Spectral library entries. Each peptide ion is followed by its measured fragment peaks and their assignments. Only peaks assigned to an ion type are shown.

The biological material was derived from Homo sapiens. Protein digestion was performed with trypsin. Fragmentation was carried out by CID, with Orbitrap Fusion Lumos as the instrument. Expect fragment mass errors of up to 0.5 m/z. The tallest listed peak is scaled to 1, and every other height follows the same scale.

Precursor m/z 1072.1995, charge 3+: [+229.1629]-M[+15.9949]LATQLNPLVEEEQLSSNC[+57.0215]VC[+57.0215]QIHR
561.31   0.039 <b3>, 630.95   0.049 <y10++>, 662.36   0.037 <b4>, 713.36   0.161 <y5>, 714.38   0.070 <y5 iso1>
790.55   0.091 <b5>, 812.56   0.044 <y6>, 903.62   0.097 <b6>, 904.55   0.042 <b6 iso1>, 972.55   0.092 <y7>
973.41   0.037 <y7 iso1>, 978.20   0.095 <b15++>, 1017.65   0.367 <b7>, 1018.66   0.153 <b7 iso1>, 1051.25   1.000 <y17++>
1099.85   0.066 <y18++>, 1156.68   0.084 <y19++>, 1173.63   0.147 <y9>, 1174.61   0.094 <y9 iso1>, 1227.80   0.041 <b9>
1260.67   0.253 <y10>, 1261.62   0.189 <y10 iso1>, 1326.82   0.173 <b10>, 1327.90   0.194 <y22++>, 1373.71   0.116 <y11>
1374.72   0.093 <y11 iso1>, 1420.09   0.038 <y24++>, 1455.87   0.045 <b11>, 1456.94   0.048 <b11 iso1>, 1501.77   0.063 <y12>
1502.78   0.063 <y12 iso1>, 1521.10   0.193 <b24++>, 1584.87   0.045 <b12>, 1713.85   0.036 <b13>, 1715.00   0.041 <b13 iso1>
1888.86   0.038 <y15>, 1889.85   0.037 <y15 iso1>, 1955.13   0.040 <b15>
Conf.: secure

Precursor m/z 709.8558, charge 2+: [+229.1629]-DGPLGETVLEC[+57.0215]
290.11   0.159 <y2-H2O>, 308.13   0.177 <y2>, 421.20   0.420 <y3>, 520.32   0.104 <y4>, 595.40   0.095 <b4-NH3>
612.42   0.140 <b4>, 669.49   0.117 <b5>, 701.03   0.418 <precursor-H2O++>, 732.50   0.069 <y6-H2O>, 798.51   0.303 <b6>
807.39   0.106 <y7>, 899.57   0.176 <b7>, 998.64   1.000 <b8>, 1111.68   0.796 <b9>, 1240.73   0.667 <b10>
Conf.: secure

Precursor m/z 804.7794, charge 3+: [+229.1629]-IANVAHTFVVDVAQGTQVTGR
333.21   0.208 <y3>, 418.50   0.128 <b6++>, 432.29   0.095 <y4>, 469.02   0.210 <b7++>, 560.42   0.341 <y5>
561.35   0.115 <y5 iso1>, 592.09   0.564 <b9++>, 627.50   0.098 <b4>, 641.71   0.474 <b10++>, 661.51   0.173 <y6>
698.82   0.552 <b11++>, 718.40   0.440 <y7>, 748.76   1.000 <b12++>, 783.79   0.894 <b13++>, 846.57   0.349 <y8>
847.77   0.423 <b14++>, 876.92   0.279 <b15++>, 917.54   0.442 <y9>, 927.36   0.508 <b16++>, 1016.61   0.205 <y10>
1017.60   0.147 <y10 iso1>, 1041.06   0.415 <b18++>, 1131.61   0.166 <y11>, 1230.70   0.198 <y12>, 1231.72   0.192 <y12 iso1>
Conf.: secure